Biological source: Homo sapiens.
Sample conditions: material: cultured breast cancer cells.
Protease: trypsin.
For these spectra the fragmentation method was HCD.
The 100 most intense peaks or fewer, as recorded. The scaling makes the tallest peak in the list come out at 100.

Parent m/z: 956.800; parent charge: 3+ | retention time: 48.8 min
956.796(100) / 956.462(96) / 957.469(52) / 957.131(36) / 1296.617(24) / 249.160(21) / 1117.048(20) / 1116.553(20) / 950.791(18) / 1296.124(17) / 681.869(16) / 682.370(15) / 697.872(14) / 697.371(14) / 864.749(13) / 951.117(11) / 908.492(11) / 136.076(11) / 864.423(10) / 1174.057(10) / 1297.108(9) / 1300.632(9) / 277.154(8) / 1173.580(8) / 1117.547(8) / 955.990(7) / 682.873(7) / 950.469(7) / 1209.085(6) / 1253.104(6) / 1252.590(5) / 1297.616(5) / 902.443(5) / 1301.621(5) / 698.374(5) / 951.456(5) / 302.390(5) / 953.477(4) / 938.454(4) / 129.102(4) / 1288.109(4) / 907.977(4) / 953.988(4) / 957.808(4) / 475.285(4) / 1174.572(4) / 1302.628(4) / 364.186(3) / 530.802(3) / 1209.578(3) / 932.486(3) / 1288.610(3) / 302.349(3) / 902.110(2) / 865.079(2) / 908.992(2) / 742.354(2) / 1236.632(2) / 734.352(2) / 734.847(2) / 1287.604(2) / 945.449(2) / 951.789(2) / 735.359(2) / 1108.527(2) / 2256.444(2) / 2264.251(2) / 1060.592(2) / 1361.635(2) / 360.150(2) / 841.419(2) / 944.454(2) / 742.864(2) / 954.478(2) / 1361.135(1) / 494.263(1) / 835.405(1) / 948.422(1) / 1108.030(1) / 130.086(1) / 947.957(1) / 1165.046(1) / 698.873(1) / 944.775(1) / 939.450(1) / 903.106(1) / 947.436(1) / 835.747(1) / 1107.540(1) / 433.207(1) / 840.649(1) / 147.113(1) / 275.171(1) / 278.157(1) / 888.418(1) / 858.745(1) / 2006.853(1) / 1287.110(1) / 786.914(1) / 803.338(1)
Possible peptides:
* YLSSANPNDNRTSSNADKSLQESLQK selected as M+1 - 90%
Modified residues: none
Formula: C117H191N37O47
Share of listed intensity explained: 71%
Protein match: Rho-associated protein kinase 1 (ROCK1, Q13464)
Order taken from the database: P7-D9, N10-D17, S19-E22, S23-L24
Peak labels: y1-H2O = 129.102, y1-NH3 = 130.086, immonium Y = 136.076, y1 = 147.113, a2 = 249.160, y2 = 275.171, b2 = 277.154, b2 iso1 = 278.157, internal-SSAN = 360.150, b3 = 364.186, b4-H2O = 433.207, y4 = 475.285, y9²⁺ = 530.802, y23³⁺ = 835.405, y23³⁺ iso1 = 835.747, y25³⁺ = 902.110, y25³⁺ iso1 = 902.443, y8 = 932.486, precursor-H2O³⁺ = 950.469, precursor-NH3³⁺ = 950.791, precursor-NH3³⁺ iso1 = 951.117, precursor-NH3³⁺ iso2 = 951.456, precursor-NH3³⁺ iso3 = 951.789, y17²⁺ = 953.477, precursor³⁺ = 956.462, precursor³⁺ iso1 = 956.796, precursor³⁺ iso2 = 957.131, precursor³⁺ iso3 = 957.469, y9 = 1060.592, y20-H2O²⁺ = 1107.540, y20²⁺ = 1116.553, y20²⁺ iso1 = 1117.048, y20²⁺ iso2 = 1117.547, y21-NH3²⁺ = 1165.046, y21²⁺ = 1173.580, y22²⁺ = 1209.085, y22²⁺ iso1 = 1209.578, y23²⁺ = 1252.590, y24-H2O²⁺ = 1287.110, y24-NH3²⁺ = 1287.604, b24-H2O²⁺ = 1288.109, b24-H2O²⁺ iso1 = 1288.610, y24²⁺ = 1296.124, y24²⁺ iso1 = 1296.617, y24²⁺ iso2 = 1297.108, y24²⁺ iso3 = 1297.616, b25²⁺ = 1361.135, b25²⁺ iso1 = 1361.635